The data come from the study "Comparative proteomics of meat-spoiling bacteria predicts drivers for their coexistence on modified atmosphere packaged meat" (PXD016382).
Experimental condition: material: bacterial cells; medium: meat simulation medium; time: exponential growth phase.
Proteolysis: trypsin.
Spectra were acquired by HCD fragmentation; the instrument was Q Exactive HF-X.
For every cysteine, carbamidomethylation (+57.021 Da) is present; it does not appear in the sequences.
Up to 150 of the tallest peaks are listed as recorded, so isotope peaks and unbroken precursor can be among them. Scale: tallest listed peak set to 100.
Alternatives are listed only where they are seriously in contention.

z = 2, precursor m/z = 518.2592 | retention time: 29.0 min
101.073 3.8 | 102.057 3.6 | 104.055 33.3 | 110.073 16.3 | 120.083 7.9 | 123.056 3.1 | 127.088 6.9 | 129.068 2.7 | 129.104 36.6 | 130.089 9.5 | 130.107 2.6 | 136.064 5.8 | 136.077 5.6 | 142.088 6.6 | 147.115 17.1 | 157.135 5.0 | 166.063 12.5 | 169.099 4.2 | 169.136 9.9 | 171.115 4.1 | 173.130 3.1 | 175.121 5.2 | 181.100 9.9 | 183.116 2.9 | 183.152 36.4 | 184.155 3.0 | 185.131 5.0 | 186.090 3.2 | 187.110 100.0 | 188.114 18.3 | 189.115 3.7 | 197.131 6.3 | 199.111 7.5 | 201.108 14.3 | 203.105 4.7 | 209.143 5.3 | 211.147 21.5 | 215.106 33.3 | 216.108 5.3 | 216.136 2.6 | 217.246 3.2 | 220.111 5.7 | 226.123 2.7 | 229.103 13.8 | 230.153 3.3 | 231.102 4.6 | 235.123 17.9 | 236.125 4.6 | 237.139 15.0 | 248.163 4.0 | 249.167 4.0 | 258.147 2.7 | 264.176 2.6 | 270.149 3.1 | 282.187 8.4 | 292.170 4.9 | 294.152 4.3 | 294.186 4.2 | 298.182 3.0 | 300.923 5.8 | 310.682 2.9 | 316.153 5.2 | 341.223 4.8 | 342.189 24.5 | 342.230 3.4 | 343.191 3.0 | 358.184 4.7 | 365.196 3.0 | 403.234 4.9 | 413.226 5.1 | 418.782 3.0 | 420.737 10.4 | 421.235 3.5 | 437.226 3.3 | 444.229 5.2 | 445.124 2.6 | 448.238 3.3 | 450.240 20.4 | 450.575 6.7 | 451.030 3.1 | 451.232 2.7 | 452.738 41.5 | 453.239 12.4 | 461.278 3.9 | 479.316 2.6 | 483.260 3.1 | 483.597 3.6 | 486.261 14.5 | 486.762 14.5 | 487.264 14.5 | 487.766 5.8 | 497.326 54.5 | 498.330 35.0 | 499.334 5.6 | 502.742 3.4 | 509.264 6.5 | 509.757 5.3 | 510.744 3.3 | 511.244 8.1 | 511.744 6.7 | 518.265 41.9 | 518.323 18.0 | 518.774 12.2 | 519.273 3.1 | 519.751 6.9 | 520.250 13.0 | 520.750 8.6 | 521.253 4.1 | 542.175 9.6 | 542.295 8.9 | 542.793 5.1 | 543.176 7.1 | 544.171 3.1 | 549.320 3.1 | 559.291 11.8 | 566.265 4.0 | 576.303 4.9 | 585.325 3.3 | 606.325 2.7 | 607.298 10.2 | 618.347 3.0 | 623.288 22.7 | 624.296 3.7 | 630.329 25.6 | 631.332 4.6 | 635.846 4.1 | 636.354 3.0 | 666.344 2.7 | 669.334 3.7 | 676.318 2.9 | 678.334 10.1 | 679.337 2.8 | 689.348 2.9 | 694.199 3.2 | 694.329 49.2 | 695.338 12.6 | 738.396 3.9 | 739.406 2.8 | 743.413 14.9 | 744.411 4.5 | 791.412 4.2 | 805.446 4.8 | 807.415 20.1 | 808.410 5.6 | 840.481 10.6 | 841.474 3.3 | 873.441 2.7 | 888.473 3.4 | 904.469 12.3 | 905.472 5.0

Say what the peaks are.
y1 at 147.115; y2 at 294.152; y5 at 566.265; y6 at 623.288; y7 at 694.329; y8 at 807.415; y9 at 904.469; y9(2+) at 452.738; b2 at 229.103; b3 at 342.189; b4 at 413.226; y1-H2O at 129.104; y1-NH3 at 130.089; y2-CH4SO at 230.153; y6-CH4SO at 559.291; y7-CH4SO at 630.329; y7-H2O at 676.318; y8-CH4SO at 743.413; y9-CH4SO(2+) at 420.737; y9-NH3(2+) at 444.229; b6-H2O at 509.264; a2 at 201.108; prec-CH4SO(2+) at 486.261; AGG internal at 186.090; PIA internal at 282.187; M immonium at 104.055; y1-H2O M+1 at 130.107; b3 M+1 at 343.191; y9-CH4SO(2+) M+1 at 421.235; y9(2+) M+1 at 453.239; prec-CH4SO(2+) M+1 at 486.762; prec-CH4SO(2+) M+2 at 487.264; prec-CH4SO(2+) M+3 at 487.766; y6 M+1 at 624.296; y7-CH4SO M+1 at 631.332; y7 M+1 at 695.338; y8-CH4SO M+1 at 744.411; y9 M+1 at 905.472

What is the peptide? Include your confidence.
MPIAGGNTM(+15.99)K (secure)

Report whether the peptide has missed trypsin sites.
Zero missed sites.

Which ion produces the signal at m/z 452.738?
m/z 452.738 represents y9(2+), namely the last 9 residues (PIAGGNTMK), charge 2+.